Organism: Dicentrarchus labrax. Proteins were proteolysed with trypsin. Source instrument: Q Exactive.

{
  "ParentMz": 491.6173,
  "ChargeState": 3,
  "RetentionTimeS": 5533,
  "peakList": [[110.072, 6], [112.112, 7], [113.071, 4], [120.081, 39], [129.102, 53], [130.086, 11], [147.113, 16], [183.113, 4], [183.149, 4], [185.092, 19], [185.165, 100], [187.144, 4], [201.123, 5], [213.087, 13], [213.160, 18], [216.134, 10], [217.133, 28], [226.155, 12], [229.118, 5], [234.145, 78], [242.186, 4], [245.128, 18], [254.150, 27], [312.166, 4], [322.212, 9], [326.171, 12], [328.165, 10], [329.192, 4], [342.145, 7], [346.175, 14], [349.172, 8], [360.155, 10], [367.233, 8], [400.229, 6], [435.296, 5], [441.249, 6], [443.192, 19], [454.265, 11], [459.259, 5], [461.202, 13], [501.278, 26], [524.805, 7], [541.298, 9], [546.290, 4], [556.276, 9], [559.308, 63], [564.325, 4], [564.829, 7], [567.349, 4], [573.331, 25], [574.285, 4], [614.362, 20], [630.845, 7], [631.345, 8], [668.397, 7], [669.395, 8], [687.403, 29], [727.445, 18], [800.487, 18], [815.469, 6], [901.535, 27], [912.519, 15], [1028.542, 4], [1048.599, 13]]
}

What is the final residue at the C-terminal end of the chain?
It is lysine (K).

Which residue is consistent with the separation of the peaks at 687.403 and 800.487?
Between the peaks lies a gap of 113.084, matching leucine or isoleucine (L/I), for which the residue mass is 113.084.

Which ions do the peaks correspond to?
147.113	y_1
234.145	y_2
349.172	y_3
559.308	y_5
687.403	y_6
800.487	y_7
901.535	y_8
1048.599	y_9
524.805	y_9²⁺
573.331	y_10²⁺
630.845	y_11²⁺
213.160	b_2
129.102	y_1-H2O
130.086	y_1-NH3
216.134	y_2-H2O
541.298	y_5-H2O
669.395	y_6-H2O
564.325	y_10-H2O²⁺
185.165	a_2
185.092	int(DP-CO)
201.123	int(ID-CO)
213.087	int(DP)
217.133	int(PF-CO)
226.155	int(KP)
229.118	int(ID)
242.186	int(IK)
245.128	int(PF)
326.171	int(IDP)
328.165	int(PFT-H2O)
346.175	int(PFT)
360.155	int(DPF)
454.265	int(KPLD)
459.259	int(PFTI)
461.202	int(DPFT)
120.081	Imm-F
631.345	y_11²⁺ 13C

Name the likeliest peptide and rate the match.
1. VIDPFTIKPLDSK [99%]

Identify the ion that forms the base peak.
Peak m/z 185.165 -> a_2: the first 2 residues (VI), charge 1+, minus CO.